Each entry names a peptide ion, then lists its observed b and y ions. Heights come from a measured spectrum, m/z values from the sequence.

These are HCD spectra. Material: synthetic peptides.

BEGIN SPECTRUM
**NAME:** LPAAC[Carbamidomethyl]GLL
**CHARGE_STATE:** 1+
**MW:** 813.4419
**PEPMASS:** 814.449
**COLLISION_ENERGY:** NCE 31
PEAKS
#1 (211.144, 34%) "b(2)"
#2 (245.186, 5%) "y(2)"
#3 (282.181, 45%) "b(3)"
#4 (302.207, 8%) "y(3)"
#5 (353.218, 52%) "b(4)"
#6 (462.238, 26%) "y(4)"
#7 (513.249, 38%) "b(5)"
#8 (533.275, 10%) "y(5)"
#9 (570.270, 100%) "b(6)"
#10 (683.354, 67%) "b(7)"
#11 (701.365, 76%) "y(7)"
END SPECTRUM

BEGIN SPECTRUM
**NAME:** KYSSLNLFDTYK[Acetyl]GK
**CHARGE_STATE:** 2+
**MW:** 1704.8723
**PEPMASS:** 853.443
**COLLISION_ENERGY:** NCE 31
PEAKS
#1 (147.113, 19%) "y(1)"
#2 (204.134, 86%) "y(2)"
#3 (292.166, 40%) "b(2)"
#4 (374.240, 100%) "y(3)"
#5 (379.198, 21%) "b(3)"
#6 (466.230, 3%) "b(4)"
#7 (537.303, 40%) "y(4)"
#8 (579.314, 27%) "b(5)"
#9 (585.295, 3%) "b(10)^2+"
#10 (638.351, 81%) "y(5)"
#11 (693.357, 14%) "b(6)"
#12 (753.378, 65%) "y(6)"
#13 (806.441, 24%) "b(7)"
#14 (900.446, 97%) "y(7)"
#15 (953.509, 16%) "b(8)"
#16 (1013.530, 59%) "y(8)"
#17 (1068.536, 38%) "b(9)"
#18 (1127.573, 87%) "y(9)"
#19 (1169.584, 14%) "b(10)"
#20 (1240.657, 32%) "y(10)"
#21 (1327.689, 35%) "y(11)"
#22 (1332.647, 24%) "b(11)"
#23 (1414.721, 84%) "y(12)"
#24 (1502.753, 11%) "b(12)"
#25 (1559.774, 8%) "b(13)"
#26 (1577.785, 37%) "y(13)"
END SPECTRUM

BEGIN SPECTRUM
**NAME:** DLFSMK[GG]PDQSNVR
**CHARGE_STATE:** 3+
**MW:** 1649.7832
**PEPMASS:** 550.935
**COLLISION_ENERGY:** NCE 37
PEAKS
#1 (175.119, 9%) "y(1)"
#2 (229.118, 15%) "b(2)"
#3 (274.187, 2%) "y(2)"
#4 (376.187, 2%) "b(3)"
#5 (388.230, 3%) "y(3)"
#6 (408.204, 4%) "y(7)^2+"
#7 (463.219, 2%) "b(4)"
#8 (475.262, 11%) "y(4)"
#9 (529.273, 8%) "y(8)^2+"
#10 (603.321, 29%) "y(5)"
#11 (718.348, 10%) "y(6)"
#12 (815.401, 100%) "y(7)"
#13 (1057.538, 5%) "y(8)"
#14 (1188.579, 1%) "y(9)"
END SPECTRUM

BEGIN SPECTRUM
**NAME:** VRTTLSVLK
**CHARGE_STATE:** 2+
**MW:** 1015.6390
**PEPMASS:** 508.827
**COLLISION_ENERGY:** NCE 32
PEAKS
#1 (147.113, 81%) "y(1)"
#2 (256.177, 3%) "b(2)"
#3 (260.197, 49%) "y(2)"
#4 (329.698, 4%) "b(6)^2+"
#5 (359.265, 4%) "y(3)"
#6 (379.232, 3%) "b(7)^2+"
#7 (446.297, 4%) "y(4)"
#8 (458.272, 1%) "b(4)"
#9 (571.356, 7%) "b(5)"
#10 (658.388, 44%) "b(6)"
#11 (757.457, 100%) "b(7)"
#12 (761.477, 5%) "y(7)"
#13 (870.541, 53%) "b(8)"
END SPECTRUM

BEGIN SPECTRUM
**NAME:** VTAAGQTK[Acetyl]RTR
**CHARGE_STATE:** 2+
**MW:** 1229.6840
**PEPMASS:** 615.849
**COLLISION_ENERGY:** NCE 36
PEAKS
#1 (175.119, 63%) "y(1)"
#2 (201.123, 66%) "b(2)"
#3 (272.160, 37%) "b(3)"
#4 (276.167, 31%) "y(2)"
#5 (343.198, 19%) "b(4)"
#6 (352.214, 2%) "y(5)^2+"
#7 (400.219, 7%) "b(5)"
#8 (416.243, 9%) "y(6)^2+"
#9 (432.268, 6%) "y(3)"
#10 (444.754, 19%) "y(7)^2+"
#11 (480.273, 30%) "y(8)^2+"
#12 (515.791, 67%) "y(9)^2+"
#13 (528.278, 6%) "b(6)"
#14 (528.793, 2%) "b(10)^2+"
#15 (566.315, 100%) "y(10)^2+"
#16 (602.373, 8%) "y(4)"
#17 (703.421, 9%) "y(5)"
#18 (831.480, 7%) "y(6)"
#19 (888.501, 28%) "y(7)"
#20 (955.532, 17%) "b(9)"
#21 (959.538, 18%) "y(8)"
#22 (1030.575, 24%) "y(9)"
#23 (1056.580, 15%) "b(10)"
#24 (1131.623, 6%) "y(10)"
END SPECTRUM

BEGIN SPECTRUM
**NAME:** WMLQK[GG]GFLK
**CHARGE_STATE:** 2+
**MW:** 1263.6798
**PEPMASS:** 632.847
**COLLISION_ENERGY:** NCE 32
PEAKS
#1 (147.113, 28%) "y(1)"
#2 (260.197, 11%) "y(2)"
#3 (318.127, 22%) "b(2)"
#4 (407.265, 6%) "y(3)"
#5 (431.211, 6%) "b(3)"
#6 (464.287, 29%) "y(4)"
#7 (474.287, 5%) "y(7)^2+"
#8 (706.425, 29%) "y(5)"
#9 (834.483, 25%) "y(6)"
#10 (947.567, 100%) "y(7)"
#11 (1005.497, 4%) "b(7)"
#12 (1078.608, 43%) "y(8)"
END SPECTRUM

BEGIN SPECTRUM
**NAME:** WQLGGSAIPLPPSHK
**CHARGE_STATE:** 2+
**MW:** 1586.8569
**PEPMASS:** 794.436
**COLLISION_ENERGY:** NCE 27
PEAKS
#1 (147.113, 2%) "y(1)"
#2 (284.172, 1%) "y(2)"
#3 (315.145, 65%) "b(2)"
#4 (428.229, 17%) "b(3)"
#5 (468.257, 6%) "y(4)"
#6 (485.251, 2%) "b(4)"
#7 (542.272, 1%) "b(5)"
#8 (565.309, 89%) "y(5)"
#9 (637.367, 10%) "y(13)^2+"
#10 (678.393, 3%) "y(6)"
#11 (700.341, 10%) "b(7)"
#12 (701.396, 4%) "y(14)^2+"
#13 (721.383, 2%) "b(14)^2+"
#14 (775.446, 100%) "y(7)"
#15 (813.425, 19%) "b(8)"
#16 (888.530, 16%) "y(8)"
#17 (910.478, 5%) "b(9)"
#18 (959.567, 12%) "y(9)"
#19 (1023.562, 13%) "b(10)"
#20 (1046.599, 8%) "y(10)"
#21 (1103.621, 13%) "y(11)"
#22 (1160.642, 46%) "y(12)"
#23 (1273.726, 73%) "y(13)"
END SPECTRUM

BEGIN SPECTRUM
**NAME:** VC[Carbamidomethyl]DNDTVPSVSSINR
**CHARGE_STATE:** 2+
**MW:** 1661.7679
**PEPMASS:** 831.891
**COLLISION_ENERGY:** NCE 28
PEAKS
#1 (175.119, 2%) "y(1)"
#2 (260.106, 7%) "b(2)"
#3 (289.162, 2%) "y(2)"
#4 (375.133, 3%) "b(3)"
#5 (489.176, 1%) "b(4)"
#6 (489.278, 3%) "y(4)"
#7 (576.310, 8%) "y(5)"
#8 (604.203, 4%) "b(5)"
#9 (675.378, 2%) "y(6)"
#10 (705.251, 5%) "b(6)"
#11 (762.410, 3%) "y(7)"
#12 (804.319, 3%) "b(7)"
#13 (859.463, 100%) "y(8)"
#14 (958.532, 10%) "y(9)"
#15 (1059.579, 8%) "y(10)"
#16 (1174.606, 4%) "y(11)"
#17 (1288.649, 3%) "y(12)"
#18 (1403.676, 9%) "y(13)"
END SPECTRUM

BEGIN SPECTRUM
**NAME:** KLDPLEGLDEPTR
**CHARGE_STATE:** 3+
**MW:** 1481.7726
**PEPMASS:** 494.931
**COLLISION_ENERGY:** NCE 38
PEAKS
#1 (175.119, 29%) "y(1)"
#2 (187.113, 9%) "y(3)^2+"
#3 (242.186, 3%) "b(2)"
#4 (276.167, 11%) "y(2)"
#5 (309.148, 1%) "y(5)^2+"
#6 (348.700, 1%) "b(6)^2+"
#7 (357.213, 31%) "b(3)"
#8 (373.219, 100%) "y(3)"
#9 (454.266, 24%) "b(4)"
#10 (502.262, 60%) "y(4)"
#11 (567.350, 29%) "b(5)"
#12 (617.289, 80%) "y(5)"
#13 (696.393, 5%) "b(6)"
#14 (730.373, 6%) "y(6)"
#15 (753.414, 26%) "b(7)"
#16 (787.394, 26%) "y(7)"
#17 (866.498, 2%) "b(8)"
#18 (916.437, 7%) "y(8)"
#19 (981.525, 3%) "b(9)"
END SPECTRUM

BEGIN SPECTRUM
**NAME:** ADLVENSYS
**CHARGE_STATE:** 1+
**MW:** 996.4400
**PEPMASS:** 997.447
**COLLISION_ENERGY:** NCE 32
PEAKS
#1 (187.071, 5%) "b(2)"
#2 (269.113, 11%) "y(2)"
#3 (300.155, 100%) "b(3)"
#4 (399.224, 29%) "b(4)"
#5 (470.188, 3%) "y(4)"
#6 (528.266, 11%) "b(5)"
#7 (599.231, 3%) "y(5)"
#8 (642.309, 4%) "b(6)"
#9 (729.341, 10%) "b(7)"
END SPECTRUM

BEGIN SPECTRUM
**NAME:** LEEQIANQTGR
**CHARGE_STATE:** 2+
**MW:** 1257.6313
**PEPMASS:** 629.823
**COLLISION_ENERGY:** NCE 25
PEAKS
#1 (175.119, 2%) "y(1)"
#2 (232.140, 11%) "y(2)"
#3 (243.134, 45%) "b(2)"
#4 (333.188, 15%) "y(3)"
#5 (372.177, 15%) "b(3)"
#6 (380.209, 2%) "y(7)^2+"
#7 (444.238, 3%) "y(8)^2+"
#8 (461.247, 11%) "y(4)"
#9 (500.235, 30%) "b(4)"
#10 (508.760, 13%) "y(9)^2+"
#11 (573.281, 3%) "y(10)^2+"
#12 (575.290, 35%) "y(5)"
#13 (613.319, 17%) "b(5)"
#14 (646.327, 100%) "y(6)"
#15 (684.356, 5%) "b(6)"
#16 (759.411, 37%) "y(7)"
#17 (798.399, 1%) "b(7)"
#18 (887.469, 18%) "y(8)"
#19 (926.458, 2%) "b(8)"
#20 (1016.512, 26%) "y(9)"
#21 (1027.505, 1%) "b(9)"
#22 (1145.555, 2%) "y(10)"
END SPECTRUM

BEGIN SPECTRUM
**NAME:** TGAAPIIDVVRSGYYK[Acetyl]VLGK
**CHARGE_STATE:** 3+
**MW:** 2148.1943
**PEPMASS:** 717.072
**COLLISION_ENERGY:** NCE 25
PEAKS
#1 (159.076, 7%) "b(2)"
#2 (204.134, 1%) "y(2)"
#3 (230.114, 28%) "b(3)"
#4 (301.151, 17%) "b(4)"
#5 (317.218, 2%) "y(3)"
#6 (705.909, 2%) "y(12)^2+"
#7 (763.422, 4%) "y(13)^2+"
#8 (819.964, 10%) "y(14)^2+"
#9 (876.506, 5%) "y(15)^2+"
#10 (925.033, 100%) "y(16)^2+"
#11 (960.551, 13%) "y(17)^2+"
#12 (996.070, 8%) "y(18)^2+"
#13 (1024.581, 5%) "y(19)^2+"
END SPECTRUM

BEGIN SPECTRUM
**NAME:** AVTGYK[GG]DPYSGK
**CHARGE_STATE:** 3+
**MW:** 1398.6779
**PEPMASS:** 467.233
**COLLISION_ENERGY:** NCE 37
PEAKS
#1 (147.113, 16%) "y(1)"
#2 (171.113, 27%) "b(2)"
#3 (204.134, 28%) "y(2)"
#4 (272.160, 2%) "b(3)"
#5 (276.145, 9%) "y(5)^2+"
#6 (291.166, 75%) "y(3)"
#7 (454.230, 25%) "y(4)"
#8 (454.727, 3%) "y(7)^2+"
#9 (536.259, 5%) "y(8)^2+"
#10 (551.282, 100%) "y(5)"
#11 (564.770, 1%) "y(9)^2+"
#12 (666.309, 22%) "y(6)"
#13 (908.447, 7%) "y(7)"
#14 (1071.510, 2%) "y(8)"
#15 (1128.532, 1%) "y(9)"
END SPECTRUM

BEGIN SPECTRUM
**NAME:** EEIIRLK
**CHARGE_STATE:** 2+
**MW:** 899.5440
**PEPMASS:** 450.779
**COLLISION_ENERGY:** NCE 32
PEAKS
#1 (147.113, 19%) "y(1)"
#2 (259.092, 37%) "b(2)"
#3 (260.197, 10%) "y(2)"
#4 (265.195, 5%) "y(4)^2+"
#5 (321.737, 30%) "y(5)^2+"
#6 (372.177, 3%) "b(3)"
#7 (386.258, 6%) "y(6)^2+"
#8 (416.298, 67%) "y(3)"
#9 (529.382, 100%) "y(4)"
#10 (641.362, 5%) "b(5)"
#11 (642.466, 80%) "y(5)"
#12 (754.446, 7%) "b(6)"
#13 (771.509, 10%) "y(6)"
END SPECTRUM